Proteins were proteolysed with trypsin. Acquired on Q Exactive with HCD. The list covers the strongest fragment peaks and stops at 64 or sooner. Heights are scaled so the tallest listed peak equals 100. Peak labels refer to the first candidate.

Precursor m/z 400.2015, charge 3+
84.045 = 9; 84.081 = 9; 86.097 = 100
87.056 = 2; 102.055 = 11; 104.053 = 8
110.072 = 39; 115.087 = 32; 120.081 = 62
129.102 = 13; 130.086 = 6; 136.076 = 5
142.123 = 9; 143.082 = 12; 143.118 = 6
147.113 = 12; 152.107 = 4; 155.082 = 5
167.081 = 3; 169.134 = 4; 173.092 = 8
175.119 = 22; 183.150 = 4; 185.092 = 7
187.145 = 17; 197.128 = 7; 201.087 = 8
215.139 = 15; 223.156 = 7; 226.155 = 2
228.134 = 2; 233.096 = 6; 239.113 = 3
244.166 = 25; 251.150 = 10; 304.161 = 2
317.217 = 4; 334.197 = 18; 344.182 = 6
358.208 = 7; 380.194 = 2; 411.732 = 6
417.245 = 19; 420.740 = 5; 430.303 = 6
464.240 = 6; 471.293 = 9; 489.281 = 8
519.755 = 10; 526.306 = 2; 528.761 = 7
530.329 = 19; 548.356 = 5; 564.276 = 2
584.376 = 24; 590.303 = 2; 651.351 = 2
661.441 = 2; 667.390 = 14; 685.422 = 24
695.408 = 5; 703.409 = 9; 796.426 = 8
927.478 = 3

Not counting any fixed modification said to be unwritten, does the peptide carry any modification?
Nope.

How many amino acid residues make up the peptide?
10 residues long.

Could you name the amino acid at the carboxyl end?
R (arginine).

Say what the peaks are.
86.097 → immonium L/I
110.072 → immonium H
115.087 → a2+
175.119 → y1+
530.329 → y4+
417.245 → y3+
334.197 → y5++
667.390 → y5+
143.082 → b2+
102.055 → immonium E
251.150 → int. HL
519.755 → y8-H2O++
84.045 → immonium E-H2O
796.426 → y6+
173.092 → int. AE-CO
104.053 → immonium M
201.087 → int. AE
528.761 → y8++
223.156 → int. HL-CO
464.240 → y7++
927.478 → y7+
380.194 → int. EHL
564.276 → y9++
304.161 → y2+

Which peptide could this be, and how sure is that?
AAEMEHLLER, very strong, 99%

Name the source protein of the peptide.
E3 ubiquitin-protein ligase synoviolin (Syvn1, Q9DBY1), residues 71 to 80.